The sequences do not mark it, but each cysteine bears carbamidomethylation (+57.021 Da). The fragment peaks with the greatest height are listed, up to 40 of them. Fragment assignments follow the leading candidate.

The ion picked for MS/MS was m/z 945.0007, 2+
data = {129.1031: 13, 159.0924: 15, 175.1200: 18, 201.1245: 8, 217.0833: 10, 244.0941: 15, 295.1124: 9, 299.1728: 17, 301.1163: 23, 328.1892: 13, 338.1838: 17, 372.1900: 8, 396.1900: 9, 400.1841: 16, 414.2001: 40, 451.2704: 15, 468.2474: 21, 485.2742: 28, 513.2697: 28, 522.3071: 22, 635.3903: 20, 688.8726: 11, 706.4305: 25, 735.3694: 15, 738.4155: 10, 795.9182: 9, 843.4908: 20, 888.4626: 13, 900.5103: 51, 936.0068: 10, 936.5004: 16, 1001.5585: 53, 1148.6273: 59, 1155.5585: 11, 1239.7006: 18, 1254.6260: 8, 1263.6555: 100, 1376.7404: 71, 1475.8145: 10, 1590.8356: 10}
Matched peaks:
175.1200 y1 +R
338.1838 y2 +Y
451.2704 y3 +L
522.3071 y4 +A
635.3903 y5 +L
706.4305 y6 +A
843.4908 y7 +H
900.5103 y8 +G
1001.5585 y9 +T
1148.6273 y10 +F
1263.6555 y11 +D
1376.7404 y12 +I
688.8726 y12++
1475.8145 y13 +V
738.4155 y13++
1590.8356 y14 +D
795.9182 y14++
299.1728 b3 +LGQ
414.2001 b4 +D
513.2697 b5 +V
1254.6260 b12
396.1900 b4-H2O
485.2742 a5
936.0068 precursor-H2O++
936.5004 precursor-NH3++
244.0941 int QD
301.1163 int GQD
328.1892 int DVI
400.1841 int GQDV
Hits:
1. LGQDVIDFTGHALALYR (99%)
Molecular formula: C86H133N23O25 | Monoisotopic mass: 1887.9843 Da | Error: +1.3 ppm | Observed mass: 1887.987 Da

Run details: Organism of origin: Homo sapiens. For these spectra the fragmentation method was HCD.